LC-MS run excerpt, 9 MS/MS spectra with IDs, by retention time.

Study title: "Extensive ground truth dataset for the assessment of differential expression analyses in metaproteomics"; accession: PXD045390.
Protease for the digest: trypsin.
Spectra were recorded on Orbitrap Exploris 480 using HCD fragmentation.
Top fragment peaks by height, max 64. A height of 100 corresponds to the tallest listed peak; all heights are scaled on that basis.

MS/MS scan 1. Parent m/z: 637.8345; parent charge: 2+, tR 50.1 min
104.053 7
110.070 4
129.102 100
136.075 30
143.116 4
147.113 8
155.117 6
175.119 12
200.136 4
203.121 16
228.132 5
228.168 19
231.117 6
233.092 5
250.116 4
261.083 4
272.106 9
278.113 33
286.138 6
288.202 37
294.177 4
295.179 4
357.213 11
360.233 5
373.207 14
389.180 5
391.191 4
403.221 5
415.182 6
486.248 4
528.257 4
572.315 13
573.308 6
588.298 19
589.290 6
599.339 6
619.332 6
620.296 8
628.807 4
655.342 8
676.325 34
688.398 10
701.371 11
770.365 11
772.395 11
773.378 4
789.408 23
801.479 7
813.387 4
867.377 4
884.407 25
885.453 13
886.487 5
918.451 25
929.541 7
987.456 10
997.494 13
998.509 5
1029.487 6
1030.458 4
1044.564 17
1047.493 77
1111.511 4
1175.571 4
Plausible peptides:
  VKEEISADDLR | 99%
Molecular formula: C53H91N15O21
Explained intensity: 37%
Cleavages seen: 8 of 10
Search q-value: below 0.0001
Neutral mass: 1273.654 Da
Peak identities: y9 = 1047.493, y2 = 288.202, y6 = 676.325, y8 = 918.451, y7 = 789.408, y10++ = 588.298, b2 = 228.168, y1 = 175.119, b3 = 357.213, b9 = 987.456, y9-H2O = 1029.487, b5 = 599.339, y5 = 589.290, internal-ADDL = 415.182, y9-NH3 = 1030.458

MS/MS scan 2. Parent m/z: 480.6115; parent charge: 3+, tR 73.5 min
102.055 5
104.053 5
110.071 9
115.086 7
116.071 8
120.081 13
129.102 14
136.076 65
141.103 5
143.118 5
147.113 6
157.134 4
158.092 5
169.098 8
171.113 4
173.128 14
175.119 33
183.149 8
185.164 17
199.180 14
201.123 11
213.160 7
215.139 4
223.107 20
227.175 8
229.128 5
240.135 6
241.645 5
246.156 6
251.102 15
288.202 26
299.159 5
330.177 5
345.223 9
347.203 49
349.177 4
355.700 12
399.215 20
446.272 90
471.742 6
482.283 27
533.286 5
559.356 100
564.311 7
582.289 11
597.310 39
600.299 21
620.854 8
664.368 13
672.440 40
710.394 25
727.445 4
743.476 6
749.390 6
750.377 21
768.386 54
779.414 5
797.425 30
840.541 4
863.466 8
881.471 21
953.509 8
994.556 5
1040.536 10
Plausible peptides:
  EKNIDPAILVTAR | 99%
Molecular formula: C63H110N18O20
Explained intensity: 56%
Cleavages seen: 8 of 12
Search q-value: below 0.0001
Neutral mass: 1438.813 Da
Peak identities: y5 = 559.356, y4 = 446.272, b7 = 768.386, y3 = 347.203, y6 = 672.440, y1 = 175.119, b7-H2O = 750.377, b5 = 600.299, b8 = 881.471, internal-LV-CO = 185.164, internal-IL-CO = 199.180, internal-VT-CO = 173.128, internal-VT = 201.123, b5-H2O = 582.289, b8-H2O = 863.466, internal-IL = 227.175, internal-PA = 169.098, internal-LV = 213.160, b2-H2O = 240.135, y2 = 246.156, y7 = 743.476, a1 = 102.055, b9 = 994.556, internal-PA-CO = 141.103, y3-NH3 = 330.177, y1-NH3 = 158.092, y2-NH3 = 229.128, b6++ = 349.177

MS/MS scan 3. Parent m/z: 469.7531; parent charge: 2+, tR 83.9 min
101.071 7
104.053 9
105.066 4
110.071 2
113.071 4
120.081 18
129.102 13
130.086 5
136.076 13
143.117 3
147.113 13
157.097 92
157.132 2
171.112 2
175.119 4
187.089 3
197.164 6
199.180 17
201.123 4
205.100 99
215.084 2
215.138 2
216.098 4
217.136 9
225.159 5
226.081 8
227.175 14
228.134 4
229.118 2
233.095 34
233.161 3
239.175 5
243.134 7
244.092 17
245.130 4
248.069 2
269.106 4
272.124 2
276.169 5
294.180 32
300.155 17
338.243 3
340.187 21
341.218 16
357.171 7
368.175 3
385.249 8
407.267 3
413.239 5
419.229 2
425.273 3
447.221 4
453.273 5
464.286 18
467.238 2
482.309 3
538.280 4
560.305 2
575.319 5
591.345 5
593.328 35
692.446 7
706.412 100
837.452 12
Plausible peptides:
  TMIEGIFK | 99%
Molecular formula: C43H71N9O12S
Explained intensity: 59%
Cleavages seen: 7 of 7
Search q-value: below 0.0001
Neutral mass: 937.492 Da
Peak identities: y6 = 706.412, a2 = 205.100, y5 = 593.328, b2 = 233.095, y2 = 294.180, imm(F) = 120.081, y4 = 464.286, internal-IEG = 300.155, y1 = 147.113, y1-H2O = 129.102, y7 = 837.452, imm(M) = 104.053, internal-MI-CO = 217.136, internal-IE = 243.134, y2-H2O = 276.169, y1-NH3 = 130.086, internal-IEGI = 413.239, y5-H2O = 575.319, internal-EGIF = 447.221, internal-MI = 245.130, internal-GI-CO = 143.117, y3 = 407.267, internal-IE-CO = 215.138, y7++ = 419.229, internal-GI = 171.112, b2-H2O = 215.084

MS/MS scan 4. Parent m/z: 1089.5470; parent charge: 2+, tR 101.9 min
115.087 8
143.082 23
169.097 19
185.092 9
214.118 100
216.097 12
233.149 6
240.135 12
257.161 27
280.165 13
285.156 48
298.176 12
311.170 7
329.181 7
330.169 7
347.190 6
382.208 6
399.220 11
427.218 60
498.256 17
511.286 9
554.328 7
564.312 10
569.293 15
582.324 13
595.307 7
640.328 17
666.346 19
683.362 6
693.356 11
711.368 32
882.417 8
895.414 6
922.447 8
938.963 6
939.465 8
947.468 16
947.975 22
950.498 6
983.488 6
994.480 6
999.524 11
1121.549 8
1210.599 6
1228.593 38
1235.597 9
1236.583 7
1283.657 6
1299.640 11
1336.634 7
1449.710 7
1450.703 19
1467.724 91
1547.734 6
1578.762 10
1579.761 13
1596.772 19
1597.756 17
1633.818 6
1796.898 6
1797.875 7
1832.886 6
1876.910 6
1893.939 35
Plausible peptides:
  AAAAPSLEPAAPHVFSDAQNTL | 99%
Molecular formula: C96H148N26O32
Explained intensity: 79%
Cleavages seen: 12 of 21
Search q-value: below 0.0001
Neutral mass: 2177.079 Da
Peak identities: b3 = 214.118, y14 = 1467.724, internal-PSLE = 427.218, b4 = 285.156, y11 = 1228.593, y18 = 1893.939, b8 = 711.368, a4 = 257.161, b2 = 143.082, y18++ isotope = 947.975, y15 = 1596.772, internal-AP = 169.097, y14-NH3 = 1450.703, y18++ = 947.468, b7 = 582.324, internal-PSL-H2O = 280.165, y15-H2O isotope = 1579.761, internal-AAP = 240.135, internal-PSL = 298.176, internal-NT = 216.097, b8-H2O = 693.356, y12 = 1299.640, y15-H2O = 1578.762, b7-H2O = 564.312, internal-PS = 185.092, y18-NH3++ isotope = 939.465, a2 = 115.087, internal-AAAP = 311.170, y3-NH3 = 330.169, a7 = 554.328, y3-H2O = 329.181, y14-H2O = 1449.710, internal-PSLEPA = 595.307, b11 = 950.498, y8 = 895.414, y3 = 347.190, y11-H2O = 1210.599, y2 = 233.149, y18-NH3++ = 938.963, b5 = 382.208, y17 = 1796.898, y18-NH3 = 1876.910, y9 = 994.480

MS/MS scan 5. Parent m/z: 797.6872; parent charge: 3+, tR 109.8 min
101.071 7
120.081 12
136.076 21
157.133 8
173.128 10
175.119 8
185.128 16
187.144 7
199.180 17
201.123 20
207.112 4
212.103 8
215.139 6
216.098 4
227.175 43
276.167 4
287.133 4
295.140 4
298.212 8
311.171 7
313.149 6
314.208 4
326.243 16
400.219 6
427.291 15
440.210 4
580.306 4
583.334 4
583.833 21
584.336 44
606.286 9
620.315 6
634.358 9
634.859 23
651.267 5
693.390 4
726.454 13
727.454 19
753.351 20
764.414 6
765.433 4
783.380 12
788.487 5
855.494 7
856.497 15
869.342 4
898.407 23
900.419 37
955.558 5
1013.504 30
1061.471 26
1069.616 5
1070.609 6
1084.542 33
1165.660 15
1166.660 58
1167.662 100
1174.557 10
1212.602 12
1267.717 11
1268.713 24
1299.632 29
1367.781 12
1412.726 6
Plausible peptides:
  FSYSSMTTPSQLYDYNMVTR | 90%
Molecular formula: C105H155N25O35S2
Explained intensity: 14%
Cleavages seen: 7 of 19
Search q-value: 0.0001
Neutral mass: 2390.040 Da
Peak identities: y8 = 1061.471, y7 = 898.407, imm(Y) = 136.076, y6 = 783.380, imm(F) = 120.081, y9 = 1174.557, y1 = 175.119, imm(Q) = 101.071, y5 = 620.315, y2 = 276.167, a2 = 207.112
Probably co-isolated: LLVTPNVEPEVIIR, 2+, precursor 796.48. Ions: b2 = 227.175, b3 = 326.243, b4 = 427.291, y6 = 726.454, y7 = 855.494, y10 = 1165.660

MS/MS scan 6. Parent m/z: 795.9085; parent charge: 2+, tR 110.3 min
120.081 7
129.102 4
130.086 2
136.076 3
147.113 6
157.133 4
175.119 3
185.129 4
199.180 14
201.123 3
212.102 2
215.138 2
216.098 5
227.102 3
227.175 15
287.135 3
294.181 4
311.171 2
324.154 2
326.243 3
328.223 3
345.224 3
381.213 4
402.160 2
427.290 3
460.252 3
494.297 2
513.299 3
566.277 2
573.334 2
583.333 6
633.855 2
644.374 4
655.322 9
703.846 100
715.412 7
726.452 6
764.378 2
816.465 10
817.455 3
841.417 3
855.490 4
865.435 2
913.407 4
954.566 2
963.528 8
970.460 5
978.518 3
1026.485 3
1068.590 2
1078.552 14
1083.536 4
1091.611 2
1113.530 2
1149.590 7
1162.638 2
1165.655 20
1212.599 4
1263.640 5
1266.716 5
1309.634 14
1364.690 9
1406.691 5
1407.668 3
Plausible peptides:
  LAPPELEMSEISFK | 99%
Molecular formula: C72H115N15O23S
Explained intensity: 47%
Cleavages seen: 9 of 13
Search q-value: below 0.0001
Neutral mass: 1589.802 Da
Peak identities: y12++ = 703.846, y11 = 1309.634, y11++ = 655.322, imm(F) = 120.081, y1 = 147.113, y8 = 970.460, y12 = 1406.691, y9 = 1083.536, y1-H2O = 129.102, y2 = 294.181, y3 = 381.213, b2 = 185.129, a2 = 157.133, internal-PE = 227.102, internal-IS = 201.123, y7 = 841.417, y1-NH3 = 130.086, y4 = 494.297, internal-PPE = 324.154
Probably co-isolated: LITNADFTAALDVAR, 2+, precursor 795.93. Ions: y1 = 175.119, b2 = 227.175, b3 = 328.223, y3 = 345.224, y4 = 460.252, y5 = 573.334, y6 = 644.374, y7 = 715.412, y9 = 963.528, y10 = 1078.552, y11 = 1149.590, y12 = 1263.640, y13 = 1364.690

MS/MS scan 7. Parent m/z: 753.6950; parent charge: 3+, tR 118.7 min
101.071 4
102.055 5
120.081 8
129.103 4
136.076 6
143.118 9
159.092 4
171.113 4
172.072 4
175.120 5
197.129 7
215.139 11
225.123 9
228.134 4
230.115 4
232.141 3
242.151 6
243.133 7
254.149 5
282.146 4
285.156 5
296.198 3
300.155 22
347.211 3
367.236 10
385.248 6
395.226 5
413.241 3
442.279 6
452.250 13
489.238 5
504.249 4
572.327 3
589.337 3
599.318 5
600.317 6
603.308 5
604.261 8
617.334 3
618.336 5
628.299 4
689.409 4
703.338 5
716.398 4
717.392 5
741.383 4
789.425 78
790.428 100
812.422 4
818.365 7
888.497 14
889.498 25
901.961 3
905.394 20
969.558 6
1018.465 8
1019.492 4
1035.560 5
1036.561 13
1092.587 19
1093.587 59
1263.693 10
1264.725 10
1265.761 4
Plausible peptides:
  NGLEDVIAAETQLSDVDGEAGR | 90%
Molecular formula: C92H151N27O39
Explained intensity: 14%
Cleavages seen: 13 of 21
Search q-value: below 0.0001
Neutral mass: 2258.063 Da
Peak identities: y9 = 905.394, y10 = 1018.465, y6 = 604.261, y8 = 818.365, y7 = 703.338, y5 = 489.238, b3 = 285.156, y1 = 175.120, imm(E) = 102.055, imm(Q) = 101.071, b2 = 172.072, b8 = 812.422, b6 = 628.299, b7 = 741.383, y2 = 232.141
Probably co-isolated: ELGIGFVPYSPLGR, 2+, precursor 752.91. Ions: b2 = 243.133, b3 = 300.155, b4 = 413.241, y4 = 442.279, b6 = 617.334, b7 = 716.398, y7 = 789.425, y8 = 888.497, y9 = 1035.560, y10 = 1092.587

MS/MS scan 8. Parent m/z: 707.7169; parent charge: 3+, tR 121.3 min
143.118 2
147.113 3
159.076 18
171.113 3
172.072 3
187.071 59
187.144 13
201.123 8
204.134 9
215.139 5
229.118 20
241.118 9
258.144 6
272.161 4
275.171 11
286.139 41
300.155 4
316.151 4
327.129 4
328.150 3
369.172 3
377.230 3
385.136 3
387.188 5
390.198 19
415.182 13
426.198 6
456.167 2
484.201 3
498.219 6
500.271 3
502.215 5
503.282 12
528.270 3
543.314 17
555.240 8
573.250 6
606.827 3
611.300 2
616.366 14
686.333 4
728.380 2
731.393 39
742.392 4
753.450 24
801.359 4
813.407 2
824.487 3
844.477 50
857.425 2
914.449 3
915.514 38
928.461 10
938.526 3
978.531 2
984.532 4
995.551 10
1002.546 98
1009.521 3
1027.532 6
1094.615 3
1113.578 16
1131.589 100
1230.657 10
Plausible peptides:
  TIGLEEVADVVGNAPLPGEIK | 98%
Molecular formula: C94H157N23O32
Explained intensity: 19%
Cleavages seen: 11 of 20
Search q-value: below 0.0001
Neutral mass: 2120.129 Da
Peak identities: y15-NH3++ = 731.393, y7 = 753.450, y5 = 543.314, a2 = 187.144, b9 = 928.461, y10 = 995.551, b10 = 1027.532, b2 = 215.139, b7 = 742.392, b3 = 272.161, y1 = 147.113, y9 = 938.526, b10-H2O = 1009.521, y11 = 1094.615, y7++ = 377.230, y8 = 824.487, y10-NH3 = 978.531

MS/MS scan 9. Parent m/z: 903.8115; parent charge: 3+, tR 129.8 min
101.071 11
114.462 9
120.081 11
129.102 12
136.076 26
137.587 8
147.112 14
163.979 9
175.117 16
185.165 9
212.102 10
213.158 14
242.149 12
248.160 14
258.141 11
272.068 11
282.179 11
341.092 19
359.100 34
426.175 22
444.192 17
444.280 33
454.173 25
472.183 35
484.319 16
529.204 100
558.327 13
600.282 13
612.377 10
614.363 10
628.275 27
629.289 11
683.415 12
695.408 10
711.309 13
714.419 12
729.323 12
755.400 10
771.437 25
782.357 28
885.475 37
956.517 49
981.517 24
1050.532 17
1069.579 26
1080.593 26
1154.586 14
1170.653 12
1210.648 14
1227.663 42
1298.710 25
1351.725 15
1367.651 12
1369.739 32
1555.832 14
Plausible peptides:
  (-17.03)-QC(+57.02)SLGVTALQLSVAAGTIANGGVNPVTK | 99%
Molecular formula: C116H197N33O39S
Explained intensity: 72%
Cleavages seen: 20 of 27
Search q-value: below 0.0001
Neutral mass: 2708.413 Da
Peak identities: b5 = 529.204, y10 = 956.517, y13 = 1227.663, y9 = 885.475, b4 = 472.183, b3 = 359.100, y4 = 444.280, y15 = 1369.739, b8-H2O = 782.357, b6 = 628.275, y11 = 1069.579, b4-H2O = 454.173, y8 = 771.437, y14 = 1298.710, b3-H2O = 341.092, a4 = 444.192, y15-H2O = 1351.725, y2 = 248.160, b11 = 1154.586, y1 = 147.112, y13-NH3 = 1210.648, y17 = 1555.832, a6 = 600.282, y5 = 558.327, b7-H2O = 711.309, y7 = 714.419, b7 = 729.323, y12 = 1170.653, y1-H2O = 129.102, internal-LQ = 242.149, imm(Q) = 101.071, b2 = 272.068, internal-NP = 212.102